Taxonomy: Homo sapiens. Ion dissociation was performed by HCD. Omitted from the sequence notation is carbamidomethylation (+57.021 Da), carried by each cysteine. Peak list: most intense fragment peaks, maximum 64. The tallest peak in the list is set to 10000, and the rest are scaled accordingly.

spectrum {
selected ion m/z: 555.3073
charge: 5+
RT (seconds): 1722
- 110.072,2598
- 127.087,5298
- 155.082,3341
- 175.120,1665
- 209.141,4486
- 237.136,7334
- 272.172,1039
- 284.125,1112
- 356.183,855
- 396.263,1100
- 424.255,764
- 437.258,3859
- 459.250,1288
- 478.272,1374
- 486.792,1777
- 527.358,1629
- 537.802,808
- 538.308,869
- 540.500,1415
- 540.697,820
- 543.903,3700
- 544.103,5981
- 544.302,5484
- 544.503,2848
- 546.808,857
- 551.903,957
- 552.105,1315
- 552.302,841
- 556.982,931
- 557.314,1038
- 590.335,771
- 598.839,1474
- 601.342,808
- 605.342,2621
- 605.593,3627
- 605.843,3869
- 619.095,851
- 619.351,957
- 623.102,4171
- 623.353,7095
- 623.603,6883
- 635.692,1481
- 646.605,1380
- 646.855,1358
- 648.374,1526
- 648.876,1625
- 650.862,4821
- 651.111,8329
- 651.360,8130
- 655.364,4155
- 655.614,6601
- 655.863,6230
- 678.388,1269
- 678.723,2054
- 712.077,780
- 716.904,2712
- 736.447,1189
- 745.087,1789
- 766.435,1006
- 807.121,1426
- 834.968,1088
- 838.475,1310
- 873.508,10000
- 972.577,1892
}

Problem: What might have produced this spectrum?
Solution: GPEAGQTVKHVHVHVLPRKAGDFHR (99%)

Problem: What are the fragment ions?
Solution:
  175.120 y1
  459.250 y3
  598.839 y10(2+)
  648.374 y11(2+)
  716.904 y12(2+)
  478.272 y12(3+)
  766.435 y13(2+)
  834.968 y14(2+)
  556.982 y14(3+)
  635.692 y16(3+)
  678.388 y17(3+)
  543.903 y24(5+)
  155.082 b2
  284.125 b3
  127.087 a2
  551.903 precursor-NH3(5+)
  110.072 immonium H
  544.103 y24(5+) isotope
  544.302 y24(5+) 2nd isotope
  544.503 y24(5+) 3rd isotope
  552.105 precursor-NH3(5+) isotope
  552.302 precursor-NH3(5+) 2nd isotope
  557.314 y14(3+) isotope
  648.876 y11(2+) isotope
  678.723 y17(3+) isotope